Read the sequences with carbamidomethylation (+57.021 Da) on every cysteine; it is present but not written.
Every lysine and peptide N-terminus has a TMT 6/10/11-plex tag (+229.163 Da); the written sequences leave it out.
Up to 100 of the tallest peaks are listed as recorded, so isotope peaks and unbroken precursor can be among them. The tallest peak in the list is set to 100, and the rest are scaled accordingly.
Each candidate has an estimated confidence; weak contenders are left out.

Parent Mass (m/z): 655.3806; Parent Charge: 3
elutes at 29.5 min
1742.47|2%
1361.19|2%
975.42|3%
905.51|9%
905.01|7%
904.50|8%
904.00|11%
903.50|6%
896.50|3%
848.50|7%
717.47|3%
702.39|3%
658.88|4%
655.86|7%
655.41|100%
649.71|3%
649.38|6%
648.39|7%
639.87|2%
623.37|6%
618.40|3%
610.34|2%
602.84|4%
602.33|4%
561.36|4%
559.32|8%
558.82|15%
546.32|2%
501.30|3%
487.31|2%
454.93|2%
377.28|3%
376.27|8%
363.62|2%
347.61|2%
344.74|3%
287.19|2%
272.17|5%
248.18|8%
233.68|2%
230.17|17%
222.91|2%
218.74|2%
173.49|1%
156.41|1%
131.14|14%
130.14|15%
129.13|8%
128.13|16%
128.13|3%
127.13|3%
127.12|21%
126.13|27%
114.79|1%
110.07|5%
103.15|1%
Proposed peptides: {"TKPSEDSLSGQK": 0.99}
Mods: only the fixed ones; Chemical formula: C76[13C]12H149N18[15N]3O28; Calculated monoisotopic mass: 1963.1195 Da; Precursor error: +0.3 ppm; Share of listed intensity explained: 49%; Cleavages seen: 6 of 11; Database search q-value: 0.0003; Protein match: Agenet-like domain-containing protein (FXR2, A0ABI7YEA2); Protein positions: 645-656; Precursor neutral mass: 1963.120 Da; Order not shown by the fragments: T1-K2, P3-D6, G10-Q11
Fragment ions:
tag reporter: 126.13
tag reporter: 127.12
tag reporter: 127.13
tag reporter: 128.13
tag reporter: 128.13
tag reporter: 129.13
tag reporter: 130.14
tag reporter: 131.14
intact tag: 230.17
b2^2: 344.74
y1: 376.27
y1 isotope: 377.28
y2-NH3: 487.31
b6^2: 558.82
b6^2 isotope: 559.32
y3: 561.36
b7^2: 602.33
b7^2 isotope: 602.84
y4: 648.39
precursor-H2O^3: 649.38
precursor-H2O^3 isotope: 649.71
b8^2: 658.88
b9^2: 702.39
y6: 848.50

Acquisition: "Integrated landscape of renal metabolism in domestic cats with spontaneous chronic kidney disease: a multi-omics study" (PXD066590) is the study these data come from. In terms of species, the sample is from Felis catus. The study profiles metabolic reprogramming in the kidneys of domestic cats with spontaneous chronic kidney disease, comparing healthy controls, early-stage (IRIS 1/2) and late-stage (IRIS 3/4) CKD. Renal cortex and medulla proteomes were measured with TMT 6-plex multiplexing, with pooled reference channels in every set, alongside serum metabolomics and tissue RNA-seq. Sample details: material: kidney cortex. Protease for the digest: trypsin. Which instrument? Orbitrap Fusion Lumos.